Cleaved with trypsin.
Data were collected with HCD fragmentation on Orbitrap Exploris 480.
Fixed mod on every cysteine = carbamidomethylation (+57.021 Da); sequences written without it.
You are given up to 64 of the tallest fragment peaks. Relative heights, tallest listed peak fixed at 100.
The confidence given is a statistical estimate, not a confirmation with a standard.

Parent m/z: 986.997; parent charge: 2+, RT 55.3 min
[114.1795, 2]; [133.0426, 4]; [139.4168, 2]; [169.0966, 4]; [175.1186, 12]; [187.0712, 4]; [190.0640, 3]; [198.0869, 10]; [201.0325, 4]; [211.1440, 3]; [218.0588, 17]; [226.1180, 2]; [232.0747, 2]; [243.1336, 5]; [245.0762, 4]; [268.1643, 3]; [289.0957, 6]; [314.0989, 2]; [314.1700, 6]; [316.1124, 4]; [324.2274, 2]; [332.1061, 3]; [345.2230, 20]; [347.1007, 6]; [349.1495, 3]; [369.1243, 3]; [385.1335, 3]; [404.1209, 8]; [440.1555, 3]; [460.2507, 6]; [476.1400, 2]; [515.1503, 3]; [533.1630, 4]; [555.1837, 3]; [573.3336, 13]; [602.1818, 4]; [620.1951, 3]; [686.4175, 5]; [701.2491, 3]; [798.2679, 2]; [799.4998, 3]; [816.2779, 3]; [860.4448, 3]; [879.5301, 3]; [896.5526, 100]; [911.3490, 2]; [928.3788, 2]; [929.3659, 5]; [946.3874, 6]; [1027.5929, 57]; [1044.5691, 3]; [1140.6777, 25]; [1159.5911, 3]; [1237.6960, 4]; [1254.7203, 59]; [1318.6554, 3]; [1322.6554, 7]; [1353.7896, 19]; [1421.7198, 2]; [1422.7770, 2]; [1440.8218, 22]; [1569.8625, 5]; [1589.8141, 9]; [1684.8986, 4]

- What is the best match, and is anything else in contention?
  GCADESVNLMPLILDAVR
Posterior probability: 0.99

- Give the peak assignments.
  y1	175.1186
y3	345.2230
y4	460.2507
y5	573.3336
y6	686.4175
y7	799.4998
y8	896.5526
y9	1027.5929
y10	1140.6777
y11	1254.7203
y12	1353.7896
y13	1440.8218
y14	1569.8625
y15	1684.8986
b2	218.0588
b3	289.0957
b4	404.1209
b5	533.1630
b6	620.1951
b9	946.3874
y8-NH3	879.5301
y11-NH3	1237.6960
b5-H2O	515.1503
b6-H2O	602.1818
b7-H2O	701.2491
b8-NH3	816.2779
b9-H2O	928.3788
b9-NH3	929.3659
a2	190.0640
internal AD	187.0712
internal PL	211.1440
internal CA	232.0747
internal DE	245.0762
internal DES-H2O	314.0989
internal ADE	316.1124
internal PLI	324.2274
internal DES	332.1061
internal CAD	347.1007
internal CADE	476.1400
imm(C(cam))	133.0426

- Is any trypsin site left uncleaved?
  None.

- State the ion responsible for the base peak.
  m/z 896.5526 is identified as y8, representing the last 8 residues (PLILDAVR), charge 1+.